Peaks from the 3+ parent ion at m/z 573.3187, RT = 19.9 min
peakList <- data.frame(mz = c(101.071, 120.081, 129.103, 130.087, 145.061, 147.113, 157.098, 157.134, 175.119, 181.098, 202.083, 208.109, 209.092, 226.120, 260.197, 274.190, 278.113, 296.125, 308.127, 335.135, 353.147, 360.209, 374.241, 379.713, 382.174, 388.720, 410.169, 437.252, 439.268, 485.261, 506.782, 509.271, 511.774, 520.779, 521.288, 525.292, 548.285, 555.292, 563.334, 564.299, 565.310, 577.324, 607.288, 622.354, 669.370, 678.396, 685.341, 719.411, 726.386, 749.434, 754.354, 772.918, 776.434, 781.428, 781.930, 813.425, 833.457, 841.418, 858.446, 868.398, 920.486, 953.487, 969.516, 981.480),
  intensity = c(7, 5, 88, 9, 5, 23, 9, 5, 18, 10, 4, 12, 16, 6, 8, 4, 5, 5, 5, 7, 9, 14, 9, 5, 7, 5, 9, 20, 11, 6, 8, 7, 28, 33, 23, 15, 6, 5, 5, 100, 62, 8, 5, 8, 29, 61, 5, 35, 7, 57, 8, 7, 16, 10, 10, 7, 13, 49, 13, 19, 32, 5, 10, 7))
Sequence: GVQRLDGDKALQYVR [99%]
Mods: none; Formula: C74H124N24O23; Mass error: +4.2 ppm; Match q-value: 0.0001; Protein match: Transcriptional attenuator, LytR family (SAMN02745219_02173, A0A1M6I0U6)
Assigned peaks: 129.103 a2+, 565.310 y4+, 678.396 y5+, 749.434 y6+, 841.418 b8+, 520.779 b10++, 669.370 b6+, 511.774 b10-H2O++, 521.288 y13+++, 437.252 y3+, 175.119 y1+, 525.292 y9++, 439.268 y7++, 781.930 y13++ isotope, 969.516 b9+, 781.428 y13++, 157.098 b2+, 577.324 b11++, 726.386 b7+, 813.425 a8+, 101.071 immonium Q, 772.918 y13-NH3++, 548.285 y4-NH3+, 485.261 b9++, 274.190 y2+
Likely co-fragmented peptide: QPSGGPTFNIK/2 at m/z 573.30, with 147.113 y1+, 226.120 b2+, 260.197 y2+, 374.241 y3+, 622.354 y5+, 719.411 y6+, 776.434 y7+, 833.457 y8+, 920.486 y9+

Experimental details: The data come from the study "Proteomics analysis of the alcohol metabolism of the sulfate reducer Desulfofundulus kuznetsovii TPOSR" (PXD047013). The sample was taken from Desulfofundulus sp. TPOSR. Conditions of this sample: strain: TPOSR (DSM 110707); genome: GCF_011393055.1; material: cells; treatment: lactate (20 mM) as electron donor; time: mid-exponential phase. Digestion was done with trypsin. The instrument in this experiment was Orbitrap Exploris 480; ions were fragmented by HCD.